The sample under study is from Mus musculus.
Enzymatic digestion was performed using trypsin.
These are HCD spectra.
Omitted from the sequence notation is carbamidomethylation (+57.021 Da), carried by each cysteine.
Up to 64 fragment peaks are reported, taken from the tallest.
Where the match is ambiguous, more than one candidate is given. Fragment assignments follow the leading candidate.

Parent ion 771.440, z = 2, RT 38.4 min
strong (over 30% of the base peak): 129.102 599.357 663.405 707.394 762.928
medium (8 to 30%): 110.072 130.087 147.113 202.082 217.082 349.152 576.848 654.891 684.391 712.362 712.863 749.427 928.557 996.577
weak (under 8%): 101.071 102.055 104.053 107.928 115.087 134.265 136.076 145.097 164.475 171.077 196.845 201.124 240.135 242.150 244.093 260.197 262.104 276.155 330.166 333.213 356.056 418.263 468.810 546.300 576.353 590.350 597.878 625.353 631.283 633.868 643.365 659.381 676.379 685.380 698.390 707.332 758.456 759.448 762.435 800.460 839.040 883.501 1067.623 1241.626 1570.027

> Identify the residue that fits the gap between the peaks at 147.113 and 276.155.
The two peaks differ by 129.042; this matches glutamate (E), residue mass 129.043.

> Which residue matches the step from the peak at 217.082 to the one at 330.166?
The gap equals 113.084 and corresponds to leucine or isoleucine (L/I), which has a residue mass of 113.084.

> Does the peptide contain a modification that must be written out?
No, none to report.

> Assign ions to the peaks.
663.405 = y11++; 762.928 = parent-NH3++; 129.102 = y1-H2O; 147.113 = y1; 654.891 = y11-NH3++; 130.087 = y1-NH3; 217.082 = b2; 928.557 = y8; 576.848 = b10++; 996.577 = b9; 698.390 = b12++; 625.353 = b11-NH3++; 1067.623 = y9-NH3; 762.435 = parent-H2O++; 633.868 = b11++; 659.381 = y5; 242.150 = int. IQ; 102.055 = imm E; 330.166 = b3; 276.155 = y2; 546.300 = y4; 758.456 = y6; 101.071 = imm Q; 883.501 = b8; 244.093 = int. NE

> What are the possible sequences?
TDIQRGLVLRNEK - almost certain